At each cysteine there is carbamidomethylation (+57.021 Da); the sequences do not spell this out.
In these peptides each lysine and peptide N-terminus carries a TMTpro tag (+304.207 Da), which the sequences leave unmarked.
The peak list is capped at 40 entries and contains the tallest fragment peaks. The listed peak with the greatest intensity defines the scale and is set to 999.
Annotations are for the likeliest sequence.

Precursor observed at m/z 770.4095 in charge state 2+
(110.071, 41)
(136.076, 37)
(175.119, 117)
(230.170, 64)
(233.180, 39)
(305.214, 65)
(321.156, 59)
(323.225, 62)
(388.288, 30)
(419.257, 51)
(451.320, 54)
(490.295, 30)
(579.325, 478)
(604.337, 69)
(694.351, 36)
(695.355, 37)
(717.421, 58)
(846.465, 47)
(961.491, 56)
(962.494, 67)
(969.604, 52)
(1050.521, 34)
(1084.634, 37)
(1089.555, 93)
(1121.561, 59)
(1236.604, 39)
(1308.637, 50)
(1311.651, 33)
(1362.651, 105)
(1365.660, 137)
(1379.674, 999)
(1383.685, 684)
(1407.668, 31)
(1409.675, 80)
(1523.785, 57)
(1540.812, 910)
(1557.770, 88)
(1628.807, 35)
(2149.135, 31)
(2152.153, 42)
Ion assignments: 175.119 y1+; 579.325 y5+; 694.351 y6+; 1050.521 y9+; 1121.561 y10+; 419.257 b1+; 490.295 b2+; 604.337 b3+; 717.421 b4+; 846.465 b5+; 961.491 b6+; 1089.555 b8+; 321.156 y2-NH3+; 136.076 Y immonium; 305.214 tag ion; 962.494 b6+ 13C
Rank 1: NANIEDAGIYR, 99%
Mods: only the fixed ones; Calculated monoisotopic mass: 1538.8014 Da; Error: +2.0 ppm; Bonds covered: 8 of 10; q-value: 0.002; Protein: Neural cell adhesion molecule 2 (Ncam2, Q6RKB3); Residues: 82-92; Taxon: Rattus norvegicus

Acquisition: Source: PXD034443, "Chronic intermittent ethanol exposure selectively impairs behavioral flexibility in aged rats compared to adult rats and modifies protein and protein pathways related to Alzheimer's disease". Source organism: Rattus norvegicus. Sample details: material: hippocampus; time: aged (70 weeks old at start); tmt mix: ethanol gavage and water gavage rats; fraction: 15. Peptides were produced with trypsin as the protease. Data were collected on Q Exactive HF.